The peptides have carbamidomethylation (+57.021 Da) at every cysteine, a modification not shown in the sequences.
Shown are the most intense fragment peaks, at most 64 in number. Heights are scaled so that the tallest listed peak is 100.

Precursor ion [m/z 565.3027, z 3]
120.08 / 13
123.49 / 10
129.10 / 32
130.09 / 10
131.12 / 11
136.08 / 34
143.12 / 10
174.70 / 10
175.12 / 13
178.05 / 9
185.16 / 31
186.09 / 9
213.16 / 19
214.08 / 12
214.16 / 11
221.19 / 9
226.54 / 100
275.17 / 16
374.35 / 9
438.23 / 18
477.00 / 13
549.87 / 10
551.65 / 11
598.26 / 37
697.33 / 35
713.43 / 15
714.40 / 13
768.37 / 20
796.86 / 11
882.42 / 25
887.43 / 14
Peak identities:
y3: 275.17
y4: 438.23
y5: 598.26
y6: 697.33
y7: 768.37
y8: 882.42
b2: 213.16
b7: 713.43
y1-18: 129.10
y1-17: 130.09
a2: 185.16
int NA: 186.09
immonium Y: 136.08
Matches:
  IVVKDSAVNAVCYGAK, firm, 99%
Modified residues: only the fixed ones
Molecular formula: C74H124N20O23S
Calculated mass: 1692.8869 Da
Mass error: -0.4 ppm
Backbone bonds with an ion: 8 of 15
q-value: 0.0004
Measured neutral mass: 1692.886 Da

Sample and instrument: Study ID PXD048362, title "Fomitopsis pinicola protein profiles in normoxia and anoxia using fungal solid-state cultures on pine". The sample originates from Fomitopsis pinicola. Peptides were produced with trypsin as the protease. The instrument used was Orbitrap Exploris 480.